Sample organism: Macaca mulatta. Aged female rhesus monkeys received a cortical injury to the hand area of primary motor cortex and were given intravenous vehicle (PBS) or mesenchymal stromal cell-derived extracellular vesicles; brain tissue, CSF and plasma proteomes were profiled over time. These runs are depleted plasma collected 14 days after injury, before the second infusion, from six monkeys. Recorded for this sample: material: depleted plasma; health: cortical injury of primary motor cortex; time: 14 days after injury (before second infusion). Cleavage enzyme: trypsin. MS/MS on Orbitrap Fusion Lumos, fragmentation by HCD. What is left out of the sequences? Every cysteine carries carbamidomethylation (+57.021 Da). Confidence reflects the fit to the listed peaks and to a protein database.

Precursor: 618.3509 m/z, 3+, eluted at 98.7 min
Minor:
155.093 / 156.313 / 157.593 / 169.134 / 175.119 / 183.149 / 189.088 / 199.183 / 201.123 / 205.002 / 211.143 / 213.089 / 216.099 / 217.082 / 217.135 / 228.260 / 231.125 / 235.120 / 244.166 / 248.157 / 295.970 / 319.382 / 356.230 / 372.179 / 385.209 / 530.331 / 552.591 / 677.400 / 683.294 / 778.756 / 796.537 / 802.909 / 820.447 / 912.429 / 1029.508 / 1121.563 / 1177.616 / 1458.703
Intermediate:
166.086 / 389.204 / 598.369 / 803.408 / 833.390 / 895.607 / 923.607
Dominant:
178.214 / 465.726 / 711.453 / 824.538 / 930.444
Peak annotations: 930.444 is y8, 824.538 is b8, 465.726 is y8++, 711.453 is b7, 923.607 is b9, 833.390 is y7, 598.369 is b6, 895.607 is a9, 201.123 is int(IS), 683.294 is int(PPETEE), 796.537 is a8, 1029.508 is y9, 912.429 is y8-H2O, 356.230 is b7++
Proposed peptides: {"RGIISALLVPPETEETK": "90%"}
PTMs: none | Chemical formula: C82H141N21O27 | Calculated mass: 1852.0306 Da | Mass error: +0.2 ppm | Measured neutral mass: 1852.031 Da | Order taken from the database: R1-A6, P11-K17